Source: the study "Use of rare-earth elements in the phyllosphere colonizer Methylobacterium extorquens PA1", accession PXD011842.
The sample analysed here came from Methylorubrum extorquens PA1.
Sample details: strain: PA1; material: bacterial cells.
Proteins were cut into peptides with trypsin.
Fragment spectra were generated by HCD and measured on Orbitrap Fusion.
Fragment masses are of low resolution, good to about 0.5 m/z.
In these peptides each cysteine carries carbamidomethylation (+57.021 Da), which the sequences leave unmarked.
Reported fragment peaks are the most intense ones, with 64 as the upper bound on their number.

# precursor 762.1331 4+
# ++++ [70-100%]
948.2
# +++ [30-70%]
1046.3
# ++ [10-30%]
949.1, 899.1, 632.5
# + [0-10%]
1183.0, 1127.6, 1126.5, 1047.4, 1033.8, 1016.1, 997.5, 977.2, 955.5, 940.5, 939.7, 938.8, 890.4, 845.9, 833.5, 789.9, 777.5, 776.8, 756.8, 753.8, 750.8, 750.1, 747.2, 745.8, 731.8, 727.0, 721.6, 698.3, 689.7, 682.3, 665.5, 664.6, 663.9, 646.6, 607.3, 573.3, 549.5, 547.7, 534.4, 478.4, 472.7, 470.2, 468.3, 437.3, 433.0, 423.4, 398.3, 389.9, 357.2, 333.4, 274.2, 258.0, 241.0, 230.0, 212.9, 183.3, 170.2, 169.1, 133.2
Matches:
- QEPITILCPVPGYDRHFALCEGFGIR	90%
Modified residues: only the fixed ones
Theoretical neutral mass: 3044.5001 Da
Precursor error: +1.1 ppm
Bond coverage: 7 of 25
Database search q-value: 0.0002
Order not fixed by the main ion series: Q1-E2, P3-I4, T5-I6, L7-C8, G12-R26
Fragment ions:
* 230.0 = a(2)
* 241.0 = b(2)-NH3
* 258.0 = b(2)
* 468.3 = b(4)
* 632.5 = y(16) 3+
* 682.3 = b(6)
* 777.5 = b(7)-H2O
* 899.1 = y(15) 2+
* 948.2 = y(16) 2+
* 955.5 = b(8)
* 997.5 = y(17) 2+
* 1046.3 = y(18) 2+